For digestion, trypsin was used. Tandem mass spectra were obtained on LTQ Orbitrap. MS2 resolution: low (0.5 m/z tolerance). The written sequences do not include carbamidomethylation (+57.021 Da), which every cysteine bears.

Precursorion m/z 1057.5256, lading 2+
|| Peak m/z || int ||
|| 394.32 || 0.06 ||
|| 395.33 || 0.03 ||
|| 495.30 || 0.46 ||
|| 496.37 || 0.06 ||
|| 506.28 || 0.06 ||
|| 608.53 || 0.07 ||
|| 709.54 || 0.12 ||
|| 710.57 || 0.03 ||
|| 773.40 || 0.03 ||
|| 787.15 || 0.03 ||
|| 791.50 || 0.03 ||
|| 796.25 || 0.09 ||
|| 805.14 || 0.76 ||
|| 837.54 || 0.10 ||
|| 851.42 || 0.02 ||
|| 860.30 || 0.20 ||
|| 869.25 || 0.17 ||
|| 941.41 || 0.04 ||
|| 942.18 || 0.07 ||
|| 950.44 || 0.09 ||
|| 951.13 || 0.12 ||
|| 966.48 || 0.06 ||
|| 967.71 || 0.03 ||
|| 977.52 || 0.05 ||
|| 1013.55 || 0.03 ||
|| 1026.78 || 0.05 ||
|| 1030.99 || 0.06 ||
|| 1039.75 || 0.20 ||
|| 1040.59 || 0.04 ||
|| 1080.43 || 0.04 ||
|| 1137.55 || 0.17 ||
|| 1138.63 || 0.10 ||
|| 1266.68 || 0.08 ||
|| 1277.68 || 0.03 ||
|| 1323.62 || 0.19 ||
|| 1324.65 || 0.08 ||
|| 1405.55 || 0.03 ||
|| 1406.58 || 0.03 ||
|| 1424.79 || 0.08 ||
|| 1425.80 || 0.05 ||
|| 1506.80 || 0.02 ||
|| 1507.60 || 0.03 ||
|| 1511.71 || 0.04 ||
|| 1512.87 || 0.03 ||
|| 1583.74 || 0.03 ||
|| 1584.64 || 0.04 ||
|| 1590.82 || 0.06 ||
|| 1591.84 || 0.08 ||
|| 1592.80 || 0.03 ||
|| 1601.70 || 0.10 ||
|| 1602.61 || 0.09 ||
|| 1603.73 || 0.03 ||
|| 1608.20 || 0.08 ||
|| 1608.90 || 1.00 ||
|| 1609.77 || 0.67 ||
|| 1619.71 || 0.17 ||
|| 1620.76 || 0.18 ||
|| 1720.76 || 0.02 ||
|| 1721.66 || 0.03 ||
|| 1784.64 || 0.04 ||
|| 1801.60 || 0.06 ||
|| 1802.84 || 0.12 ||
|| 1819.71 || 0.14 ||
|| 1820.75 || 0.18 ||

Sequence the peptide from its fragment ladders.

The precursor ion at m/z 1057.5256 carries charge 2+, so its neutral mass is 2113.037 Da.

From a start of water plus a proton (19.018), the y ions read from the C-terminal end:
y? 394.32: +375.30 = a stretch that the mass alone does not identify
y? 495.30: +100.98 = T
y? 608.53: +113.23 = L/I
y? 709.54: +101.01 = T
y? 837.54: +128.00 = K/Q
y? 966.48: +128.94 = E
y? 1080.43: +113.95 = N
y? 1137.55: +57.12 = G
y? 1266.68: +129.13 = E
y? 1323.62: +56.94 = G
y? 1424.79: +101.17 = T
y? 1511.71: +86.92 = S
y? 1608.90: +97.19 = P
From the last y ion to the intact peptide (MH+): 505.14 = a stretch that the mass alone does not identify

b ladder, starting at 1.007 for a proton, read from the N-terminus:
b? 506.28: +505.27 = a stretch that the mass alone does not identify
b? 791.50: +285.22 = tentatively E + R, or V + W, order unknown
b? 977.52: +186.02 = tentatively W, or A + D, or E + G, or S + V, order unknown
b? 1277.68: +300.16 = tentatively H + Y, or N + W, order unknown
b? 1405.55: +127.87 = K/Q
b? 1506.80: +101.25 = T
b? 1619.71: +112.91 = L/I
b? 1720.76: +101.05 = T
MH+ minus water minus the last b ion: 375.27 = a stretch that the mass alone does not identify

That gives [505.27]PSTGEGNE(K/Q)TLT[375.30]; these steps do not settle the rest. L is written for L/I.

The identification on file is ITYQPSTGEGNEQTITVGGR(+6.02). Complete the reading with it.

- ITYQ: calculated 505.254, observed 505.27
- VGGR(+6.02): calculated 375.233, observed 375.30
The peptide's calculated mass is 2113.038 Da.

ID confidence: 0.99
Annotation:
  394.32 y4
  495.30 y5
  496.37 y5 13C
  506.28 b4
  608.53 y6
  709.54 y7
  710.57 y7 13C
  773.40 b7-H2O
  791.50 b7
  805.14 y16 2+
  837.54 y8
  869.25 y17 2+
  941.41 y18-H2O 2+
  950.44 y18 2+
  966.48 y9
  977.52 b9
  1080.43 y10
  1137.55 y11
  1138.63 y11 13C
  1266.68 y12
  1277.68 b12
  1323.62 y13
  1324.65 y13 13C
  1405.55 b13
  1406.58 b13 13C
  1424.79 y14
  1425.80 y14 13C
  1506.80 b14
  1507.60 b14 13C
  1511.71 y15
  1512.87 y15 13C
  1590.82 y16-H2O
  1601.70 b15-H2O
  1602.61 b15-H2O 13C
  1608.90 y16
  1609.77 y16 13C
  1619.71 b15
  1620.76 b15 13C
  1720.76 b16
  1721.66 b16 13C
  1802.84 b17-NH3